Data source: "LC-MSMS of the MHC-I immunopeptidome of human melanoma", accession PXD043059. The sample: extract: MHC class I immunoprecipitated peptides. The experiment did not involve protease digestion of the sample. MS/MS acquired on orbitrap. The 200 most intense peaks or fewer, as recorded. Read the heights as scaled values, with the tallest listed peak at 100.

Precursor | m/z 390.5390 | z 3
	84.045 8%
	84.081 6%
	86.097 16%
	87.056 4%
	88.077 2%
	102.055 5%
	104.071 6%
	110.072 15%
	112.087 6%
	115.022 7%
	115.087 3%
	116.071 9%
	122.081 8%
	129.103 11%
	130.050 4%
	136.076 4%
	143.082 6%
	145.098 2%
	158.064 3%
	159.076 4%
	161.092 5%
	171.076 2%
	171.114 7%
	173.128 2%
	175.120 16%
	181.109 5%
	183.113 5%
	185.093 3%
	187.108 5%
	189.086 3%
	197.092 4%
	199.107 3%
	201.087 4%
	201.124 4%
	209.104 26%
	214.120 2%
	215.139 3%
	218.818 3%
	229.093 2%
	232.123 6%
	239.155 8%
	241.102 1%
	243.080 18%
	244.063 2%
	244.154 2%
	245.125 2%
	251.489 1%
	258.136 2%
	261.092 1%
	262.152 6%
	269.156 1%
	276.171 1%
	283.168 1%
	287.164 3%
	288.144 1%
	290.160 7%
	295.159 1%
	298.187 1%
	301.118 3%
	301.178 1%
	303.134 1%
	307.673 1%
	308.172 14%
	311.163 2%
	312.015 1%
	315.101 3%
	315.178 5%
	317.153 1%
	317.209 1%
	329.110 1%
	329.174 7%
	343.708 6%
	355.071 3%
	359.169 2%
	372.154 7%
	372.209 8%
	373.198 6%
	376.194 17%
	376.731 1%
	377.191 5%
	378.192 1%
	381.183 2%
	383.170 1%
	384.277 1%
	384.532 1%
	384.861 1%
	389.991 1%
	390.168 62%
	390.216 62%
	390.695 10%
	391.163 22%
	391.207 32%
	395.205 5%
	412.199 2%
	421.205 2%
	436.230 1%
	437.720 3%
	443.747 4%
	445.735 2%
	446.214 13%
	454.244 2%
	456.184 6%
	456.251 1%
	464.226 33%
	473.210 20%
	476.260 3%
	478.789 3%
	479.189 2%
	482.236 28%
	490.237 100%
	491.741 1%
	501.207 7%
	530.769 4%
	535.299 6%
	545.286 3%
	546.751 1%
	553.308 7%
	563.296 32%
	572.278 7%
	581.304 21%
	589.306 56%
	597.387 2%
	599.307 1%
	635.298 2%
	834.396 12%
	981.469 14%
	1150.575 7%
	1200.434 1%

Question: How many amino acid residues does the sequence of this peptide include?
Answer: Its length is 11 residues.

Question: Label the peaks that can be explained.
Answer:
  87.056 imm(N)
  110.072 imm(H)
  112.087 imm(R-NH3)
  171.114 int. AV
  175.120 y1
  181.109 a2
  187.108 int. VS
  209.104 b2
  214.120 int. VN
  229.093 int. NN
  245.125 y2-NH3
  262.152 y2
  290.160 b3-H2O
  295.159 y5^2+
  308.172 b3
  359.169 y3-NH3
  376.194 y3
  377.191 b4-H2O
  378.192 b4-H2O iso1
  384.532 p-H2O^3+
  384.861 p-NH3^3+
  395.205 b4
  454.244 a5
  464.226 b5-H2O
  473.210 y4-NH3
  482.236 b5
  490.237 y4
  553.308 a6
  563.296 b6-H2O
  572.278 y5-NH3
  581.304 b6
  589.306 y5

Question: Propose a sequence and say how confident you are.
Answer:
  HAVSSVVNNSR: high, 99%

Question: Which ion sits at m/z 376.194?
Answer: mz=376.194; ion=y3; description=the last 3 residues (NSR), charge 1+

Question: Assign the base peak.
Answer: m/z 490.237 corresponds to y4, i.e. the last 4 residues (NNSR), charge 1+.

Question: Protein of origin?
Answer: Abasic site processing protein HMCES (HMCES, Q96FZ2), residues 250 to 260.